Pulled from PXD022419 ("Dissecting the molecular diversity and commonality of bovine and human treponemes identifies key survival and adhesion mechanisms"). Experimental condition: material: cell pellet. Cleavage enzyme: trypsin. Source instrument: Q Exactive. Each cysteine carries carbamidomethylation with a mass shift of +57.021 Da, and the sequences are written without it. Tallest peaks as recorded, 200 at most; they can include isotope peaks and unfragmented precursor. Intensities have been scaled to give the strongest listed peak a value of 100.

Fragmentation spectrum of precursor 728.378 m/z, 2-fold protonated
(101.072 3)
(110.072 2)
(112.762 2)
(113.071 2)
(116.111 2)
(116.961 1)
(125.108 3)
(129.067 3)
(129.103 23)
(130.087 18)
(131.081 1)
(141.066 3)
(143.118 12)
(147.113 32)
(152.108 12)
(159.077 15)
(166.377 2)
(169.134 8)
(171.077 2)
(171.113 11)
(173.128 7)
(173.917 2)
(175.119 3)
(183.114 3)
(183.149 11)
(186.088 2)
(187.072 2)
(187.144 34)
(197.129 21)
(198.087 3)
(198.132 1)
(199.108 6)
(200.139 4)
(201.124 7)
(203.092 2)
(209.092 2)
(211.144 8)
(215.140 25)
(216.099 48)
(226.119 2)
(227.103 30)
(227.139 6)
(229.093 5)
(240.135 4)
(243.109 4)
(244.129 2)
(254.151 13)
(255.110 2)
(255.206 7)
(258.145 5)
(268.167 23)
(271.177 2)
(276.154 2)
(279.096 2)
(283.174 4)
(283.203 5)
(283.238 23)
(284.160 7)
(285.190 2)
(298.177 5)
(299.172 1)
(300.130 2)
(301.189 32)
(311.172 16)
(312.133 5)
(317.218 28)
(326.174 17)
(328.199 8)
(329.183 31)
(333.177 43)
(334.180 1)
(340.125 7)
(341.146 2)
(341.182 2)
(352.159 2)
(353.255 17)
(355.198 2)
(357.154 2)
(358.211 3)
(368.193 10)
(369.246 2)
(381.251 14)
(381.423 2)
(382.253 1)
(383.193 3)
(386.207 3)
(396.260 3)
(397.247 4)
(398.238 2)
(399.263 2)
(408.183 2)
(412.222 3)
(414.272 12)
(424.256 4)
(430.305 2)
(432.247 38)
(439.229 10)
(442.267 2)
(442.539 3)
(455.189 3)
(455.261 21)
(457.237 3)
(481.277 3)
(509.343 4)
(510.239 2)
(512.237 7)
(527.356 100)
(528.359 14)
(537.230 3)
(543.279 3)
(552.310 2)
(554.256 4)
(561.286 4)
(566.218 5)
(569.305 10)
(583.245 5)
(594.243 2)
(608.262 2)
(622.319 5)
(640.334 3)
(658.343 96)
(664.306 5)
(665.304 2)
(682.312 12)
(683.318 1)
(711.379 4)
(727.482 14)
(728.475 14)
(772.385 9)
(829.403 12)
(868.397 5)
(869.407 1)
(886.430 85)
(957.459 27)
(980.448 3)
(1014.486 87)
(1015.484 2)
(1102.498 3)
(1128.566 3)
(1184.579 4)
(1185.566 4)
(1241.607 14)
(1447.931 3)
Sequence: LTGGLGAGGNPEVGEK [very high]
Mods: none; Molecular formula: C61H102N18O23; Theoretical neutral mass: 1454.7365 Da; Explained intensity: 61%; Cleavages seen: 14 of 15; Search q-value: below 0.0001; Neutral mass: 1454.741 Da; Order not fixed by the main ion series: L1-T2
Identified fragments: 658.343 [y6] | 1014.486 [y11] | 886.430 [y9] | 216.099 [int. TGG] | 333.177 [y3] | 432.247 [y4] | 187.144 [a2] | 301.189 [a4] | 147.113 [y1] | 329.183 [b4] | 227.103 [int. PE] | 957.459 [y10] | 215.140 [b2] | 129.103 [y1-H2O] | 197.129 [b2-H2O] | 130.087 [y1-NH3] | 326.174 [int. PEV] | 311.172 [b4-H2O] | 159.077 [int. TG] | 1241.607 [y14] | 254.151 [b3-H2O] | 829.403 [y8] | 414.272 [a5] | 143.118 [int. GL-CO] | 171.113 [int. GL] | 772.385 [y7] | 512.237 [int. PEVGE] | 199.108 [int. PE-CO] | 229.093 [int. GGN] | 258.145 [y2-H2O] | 561.286 [y5] | 1184.579 [y13] | 424.256 [b5-H2O] | 243.109 [int. GAGG] | 481.277 [b6-H2O] | 101.072 [int. GA-CO] | 640.334 [y6-H2O] | 543.279 [y5-H2O] | 383.193 [int. PEVG] | 198.087 [int. TGG-H2O] | 129.067 [int. GA] | 141.066 [int. TG-H2O] | 1015.484 [y11 M+1] | 300.130 [int. AGGN] | 442.267 [b5] | 341.146 [int. NPE] | 552.310 [b7-H2O] | 187.072 [int. GE] | 276.154 [y2] | 209.092 [int. PE-H2O] | 186.088 [int. GAG] | 299.172 [int. GLGA] | 334.180 [y3 M+1] | 131.081 [int. TG-CO] | 198.132 [b2-H2O M+1]